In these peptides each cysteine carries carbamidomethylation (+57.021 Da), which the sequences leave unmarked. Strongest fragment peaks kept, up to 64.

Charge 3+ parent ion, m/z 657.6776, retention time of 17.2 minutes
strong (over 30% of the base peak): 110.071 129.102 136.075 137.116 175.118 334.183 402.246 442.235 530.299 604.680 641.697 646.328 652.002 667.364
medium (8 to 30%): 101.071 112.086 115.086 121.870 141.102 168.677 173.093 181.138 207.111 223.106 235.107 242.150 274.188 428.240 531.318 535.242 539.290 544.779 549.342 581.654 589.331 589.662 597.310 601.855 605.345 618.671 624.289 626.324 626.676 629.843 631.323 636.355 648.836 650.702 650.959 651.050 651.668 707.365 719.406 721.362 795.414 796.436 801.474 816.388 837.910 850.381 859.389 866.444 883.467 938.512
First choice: NNQIRKTSYAQHQQVR 99%
PTMs: none
Precursor mass error: -4.3 ppm
Bond coverage: 9 of 15
Organism: Homo sapiens
Order taken from the database: N1-R5, K6-T7, S8-Y9
Assignments:
| m/z | ion |
|---|---|
| 175.12 | y1 |
| 274.19 | y2 |
| 402.25 | y3 |
| 530.30 | y4 |
| 667.36 | y5 |
| 334.18 | y5++ |
| 795.41 | y6 |
| 866.44 | y7 |
| 626.32 | b5 |
| 428.24 | b7++ |
| 721.36 | b12++ |
| 544.78 | b9-NH3++ |
| 651.67 | parent-H2O+++ |
| 652.00 | parent-NH3+++ |
| 101.07 | imm. Q |
| 110.07 | imm. H |
| 112.09 | imm. R-NH3 |
| 136.08 | imm. Y |

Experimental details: Sample: Homo sapiens. Experimental condition: material: cell lysate; method: SILAC, Q Exactive; silac pair: MCF-10A vs MCF-7. The proteins underwent trypsin digestion. Fragmentation mode: HCD.